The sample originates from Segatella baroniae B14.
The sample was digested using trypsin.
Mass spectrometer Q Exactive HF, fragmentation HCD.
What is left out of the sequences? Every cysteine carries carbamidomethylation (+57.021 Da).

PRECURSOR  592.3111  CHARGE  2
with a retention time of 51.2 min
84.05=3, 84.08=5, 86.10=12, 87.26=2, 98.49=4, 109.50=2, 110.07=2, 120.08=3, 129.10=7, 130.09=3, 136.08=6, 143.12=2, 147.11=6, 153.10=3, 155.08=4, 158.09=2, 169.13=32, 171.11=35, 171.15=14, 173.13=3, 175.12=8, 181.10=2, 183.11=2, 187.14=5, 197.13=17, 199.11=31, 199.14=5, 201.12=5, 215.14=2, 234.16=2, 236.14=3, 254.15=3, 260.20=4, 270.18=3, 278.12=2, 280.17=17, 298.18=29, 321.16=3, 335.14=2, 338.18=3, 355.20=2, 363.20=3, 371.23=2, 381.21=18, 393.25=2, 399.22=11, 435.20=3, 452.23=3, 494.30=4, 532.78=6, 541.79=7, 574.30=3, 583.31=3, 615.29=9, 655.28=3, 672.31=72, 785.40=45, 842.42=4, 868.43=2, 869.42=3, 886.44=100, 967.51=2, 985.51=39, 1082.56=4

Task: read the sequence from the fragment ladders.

From precursor m/z 592.3111 and charge 2+, the neutral mass comes to 1182.608 Da.

The y ions, taken from the C-terminus, build up from water plus a proton (19.018):
y1 175.12: +156.10 = R
y2 338.18: +163.06 = Y
y3 452.23: +114.05 = N
y4 615.29: +163.06 = Y
y5 672.31: +57.02 = G
y6 785.40: +113.09 = L/I
y7 886.44: +101.04 = T
y8 985.51: +99.07 = V
y9 1082.56: +97.05 = P
Last y -> MH+ (whole peptide): 101.05 = T

The b ladder begins at 1.007 (a proton) and is read from the N-terminus:
b2 199.11: +198.10 = a gap that fits P + T (order open)
b3 298.18: +99.07 = V
b4 399.22: +101.04 = T

The matching peptide is TPVTIGYNYR; 1182.603 Da is its calculated mass. These steps cannot tell L from I.

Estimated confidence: 0.99
Assignments: Imm-L/I 86.10, Imm-Y 136.08, y1-NH3 158.09, int. PV-CO 169.13, a2 171.11, int. VT-CO 173.13, y1 175.12, b2-H2O 181.10, int. VT-H2O 183.11, int. TI-CO 187.14, int. PV 197.13, b2 199.11, int. VT 201.12, int. TI 215.14, a3 270.18, int. YN 278.12, b3-H2O 280.17, b3 298.18, y2-NH3 321.16, int. GYN 335.14, y2 338.18, a4 371.23, b4-H2O 381.21, b4 399.22, y3-NH3 435.20, y3 452.23, b5-H2O 494.30, y9-H2O++ 532.78, y9++ 541.79, p-H2O++ 583.31, y4 615.29, y5-NH3 655.28, y5 672.31, y6 785.40, y7-H2O 868.43, y7-NH3 869.42, y7 886.44, y8-H2O 967.51, y8 985.51, y9 1082.56